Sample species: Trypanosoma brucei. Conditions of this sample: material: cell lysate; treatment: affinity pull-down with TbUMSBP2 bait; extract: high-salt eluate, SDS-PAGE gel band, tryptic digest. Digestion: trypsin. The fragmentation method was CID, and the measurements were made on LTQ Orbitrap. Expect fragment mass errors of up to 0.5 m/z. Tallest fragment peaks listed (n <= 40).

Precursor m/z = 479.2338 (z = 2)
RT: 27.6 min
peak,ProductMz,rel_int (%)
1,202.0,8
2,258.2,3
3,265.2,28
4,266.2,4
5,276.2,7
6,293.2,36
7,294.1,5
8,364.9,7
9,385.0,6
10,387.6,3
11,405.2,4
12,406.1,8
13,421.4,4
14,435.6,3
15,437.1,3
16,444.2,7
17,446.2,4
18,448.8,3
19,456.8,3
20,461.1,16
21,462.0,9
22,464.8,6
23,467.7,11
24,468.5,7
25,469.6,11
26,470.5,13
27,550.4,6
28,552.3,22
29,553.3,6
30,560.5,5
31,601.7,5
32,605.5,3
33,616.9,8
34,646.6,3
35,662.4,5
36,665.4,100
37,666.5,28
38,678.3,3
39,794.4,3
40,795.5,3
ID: YELFEEK
ID confidence: 99%
Other possibilities: n/a
Elemental formula: C45H64N8O15
Precursor mass error: +4.1 ppm
Intensity explained: 62%
Cleavages seen: 5 of 6
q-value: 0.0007
Precursor neutral mass: 956.453 Da
Residues whose order the peaks leave open: E6-K7
Peak annotations:
y2-H2O: 258.2
a2: 265.2
y2: 276.2
b2: 293.2
y3: 405.2
b3: 406.1
parent-H2O++: 470.5
y4: 552.3
b4: 553.3
y5: 665.4
y5 M+1: 666.5
y6: 794.4